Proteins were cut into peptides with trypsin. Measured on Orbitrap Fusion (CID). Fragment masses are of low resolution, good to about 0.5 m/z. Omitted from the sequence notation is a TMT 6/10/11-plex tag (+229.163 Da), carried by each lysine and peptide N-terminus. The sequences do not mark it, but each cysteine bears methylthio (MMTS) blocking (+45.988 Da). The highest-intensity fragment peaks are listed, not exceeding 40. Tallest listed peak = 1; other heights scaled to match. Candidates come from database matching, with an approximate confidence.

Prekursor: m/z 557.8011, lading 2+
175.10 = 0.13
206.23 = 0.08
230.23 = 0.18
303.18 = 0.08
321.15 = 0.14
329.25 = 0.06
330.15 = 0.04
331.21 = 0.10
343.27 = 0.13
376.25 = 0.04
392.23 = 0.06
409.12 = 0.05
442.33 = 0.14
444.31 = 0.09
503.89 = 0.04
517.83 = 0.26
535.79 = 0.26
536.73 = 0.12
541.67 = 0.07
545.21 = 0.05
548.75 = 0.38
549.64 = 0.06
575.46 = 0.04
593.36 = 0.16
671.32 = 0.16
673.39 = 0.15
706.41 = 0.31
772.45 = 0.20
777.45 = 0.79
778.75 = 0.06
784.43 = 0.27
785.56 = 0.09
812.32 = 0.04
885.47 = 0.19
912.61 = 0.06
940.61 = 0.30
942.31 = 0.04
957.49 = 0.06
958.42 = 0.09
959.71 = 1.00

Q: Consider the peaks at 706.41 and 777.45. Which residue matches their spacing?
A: Observed difference: 71.04. Matching residue: alanine (A). Residue mass: 71.04.

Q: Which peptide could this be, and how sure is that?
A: TICIAYR (prob. 0.85); TLCLAYR (prob. 0.05); TLCIAYR (prob. 0.05)
I/L variants: identical fragment masses.

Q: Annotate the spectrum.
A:
y1: 175.10
y3: 409.12
y5: 671.32
y6: 784.43
b1: 331.21
b2: 444.31
b3: 593.36
b4: 706.41
b5: 777.45
b6: 940.61
y2-NH3: 321.15
y3-NH3: 392.23
b3-H2O: 575.46
a1: 303.18
p-H2O²⁺: 548.75
y6 iso1: 785.56

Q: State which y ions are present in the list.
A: y1, y3, y5 and y6.

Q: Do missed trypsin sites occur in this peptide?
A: No.